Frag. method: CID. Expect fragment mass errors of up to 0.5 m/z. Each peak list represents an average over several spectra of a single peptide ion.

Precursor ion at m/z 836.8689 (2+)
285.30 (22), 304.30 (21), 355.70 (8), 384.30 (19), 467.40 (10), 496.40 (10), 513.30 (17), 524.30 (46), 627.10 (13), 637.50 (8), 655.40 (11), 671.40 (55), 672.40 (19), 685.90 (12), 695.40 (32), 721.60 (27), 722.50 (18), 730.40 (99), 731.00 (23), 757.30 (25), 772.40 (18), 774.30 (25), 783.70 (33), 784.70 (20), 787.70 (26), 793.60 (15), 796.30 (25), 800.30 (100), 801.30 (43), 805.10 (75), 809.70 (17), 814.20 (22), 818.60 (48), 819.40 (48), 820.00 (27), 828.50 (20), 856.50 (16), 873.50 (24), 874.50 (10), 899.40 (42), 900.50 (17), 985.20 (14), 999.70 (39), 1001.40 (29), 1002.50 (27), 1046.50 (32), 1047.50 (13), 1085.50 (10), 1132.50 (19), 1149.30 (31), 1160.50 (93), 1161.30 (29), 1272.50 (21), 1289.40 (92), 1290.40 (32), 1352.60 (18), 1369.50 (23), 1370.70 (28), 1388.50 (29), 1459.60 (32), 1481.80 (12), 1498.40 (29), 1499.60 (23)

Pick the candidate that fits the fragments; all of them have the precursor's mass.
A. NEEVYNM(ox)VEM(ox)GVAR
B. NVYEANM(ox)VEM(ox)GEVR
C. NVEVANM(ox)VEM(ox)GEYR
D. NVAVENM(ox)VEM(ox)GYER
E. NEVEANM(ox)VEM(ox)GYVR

Answer: D
How many b and y ions match? 1 for A, 3 for B, 16 for C, 22 for D and 1 for E.

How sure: 0.99
Explained peaks:
- y2+, 304.30
- y3+, 467.40
- y4+, 524.30
- y5+, 671.40
- y6+, 800.30
- y7+, 899.40
- y8+, 1046.50
- y9+, 1160.50
- y10+, 1289.40
- y11+, 1388.50
- y12+, 1459.60
- y12++, 730.40
- b3+, 285.30
- b4+, 384.30
- b5+, 513.30
- b6+, 627.10
- b7+, 774.30
- b8+, 873.50
- b10+, 1149.30
- b12+, 1369.50
- y10-NH3+, 1272.50
- b5-NH3+, 496.40
- b7-NH3+, 757.30
- b8-NH3+, 856.50
- b10-NH3+, 1132.50
- b12-NH3+, 1352.60
- y5+ M+1, 672.40
- y6+ M+1, 801.30
- b8+ M+1, 874.50
- y7+ M+1, 900.50
- y8+ M+1, 1047.50
- y9+ M+1, 1161.30
- y10+ M+1, 1290.40